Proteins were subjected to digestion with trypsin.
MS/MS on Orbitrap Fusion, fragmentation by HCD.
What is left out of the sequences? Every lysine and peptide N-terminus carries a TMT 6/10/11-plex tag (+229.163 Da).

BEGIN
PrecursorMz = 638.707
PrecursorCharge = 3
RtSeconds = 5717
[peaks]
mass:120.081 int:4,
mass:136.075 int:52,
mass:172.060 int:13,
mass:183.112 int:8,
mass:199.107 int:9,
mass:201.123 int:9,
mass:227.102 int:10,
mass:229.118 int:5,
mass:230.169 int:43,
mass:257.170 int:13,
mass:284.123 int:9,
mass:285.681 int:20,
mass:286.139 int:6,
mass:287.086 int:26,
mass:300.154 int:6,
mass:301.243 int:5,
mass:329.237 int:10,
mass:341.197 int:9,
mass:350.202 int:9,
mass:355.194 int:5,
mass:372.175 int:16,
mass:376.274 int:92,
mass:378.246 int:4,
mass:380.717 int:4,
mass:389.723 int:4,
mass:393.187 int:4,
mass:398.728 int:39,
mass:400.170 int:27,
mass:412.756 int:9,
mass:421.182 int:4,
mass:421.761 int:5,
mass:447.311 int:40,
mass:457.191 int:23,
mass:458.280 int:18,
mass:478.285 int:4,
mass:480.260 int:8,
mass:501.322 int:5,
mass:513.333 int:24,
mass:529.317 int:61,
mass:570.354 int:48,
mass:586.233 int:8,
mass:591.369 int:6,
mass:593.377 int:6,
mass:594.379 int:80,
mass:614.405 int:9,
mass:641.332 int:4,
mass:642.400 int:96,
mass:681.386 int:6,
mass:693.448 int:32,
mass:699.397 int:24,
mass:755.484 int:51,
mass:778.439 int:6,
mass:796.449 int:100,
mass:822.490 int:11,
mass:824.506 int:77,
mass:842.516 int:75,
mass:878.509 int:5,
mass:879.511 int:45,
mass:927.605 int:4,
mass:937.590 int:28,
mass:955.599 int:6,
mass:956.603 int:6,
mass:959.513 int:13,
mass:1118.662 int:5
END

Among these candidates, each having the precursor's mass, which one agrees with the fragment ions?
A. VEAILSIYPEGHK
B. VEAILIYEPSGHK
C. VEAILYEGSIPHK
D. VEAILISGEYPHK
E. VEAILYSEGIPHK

(A)
Compare the matched b and y ions: 19 for A, 10 for B, 8 for C, 11 for D and 8 for E.

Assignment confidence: 99%
Peak assignments:
m/z 376.274: y1
m/z 513.333: y2
m/z 257.170: y2++
m/z 570.354: y3
m/z 285.681: y3++
m/z 699.397: y4
m/z 350.202: y4++
m/z 796.449: y5
m/z 398.728: y5++
m/z 959.513: y6
m/z 480.260: y6++
m/z 329.237: b1
m/z 458.280: b2
m/z 529.317: b3
m/z 642.400: b4
m/z 755.484: b5
m/z 842.516: b6
m/z 955.599: b7
m/z 1118.662: b8
m/z 681.386: y4-H2O
m/z 341.197: y4-H2O++
m/z 778.439: y5-H2O
m/z 389.723: y5-H2O++
m/z 824.506: b6-H2O
m/z 937.590: b7-H2O
m/z 301.243: a1
m/z 501.322: a3
m/z 614.405: a4
m/z 927.605: a7
m/z 183.112: int LS-H2O
m/z 199.107: int PE-CO
m/z 201.123: int LS
m/z 227.102: int PE
m/z 284.123: int PEG
m/z 421.182: int PEGH
m/z 136.075: imm. Y
m/z 230.169: cleaved tag
m/z 956.603: b7 M+1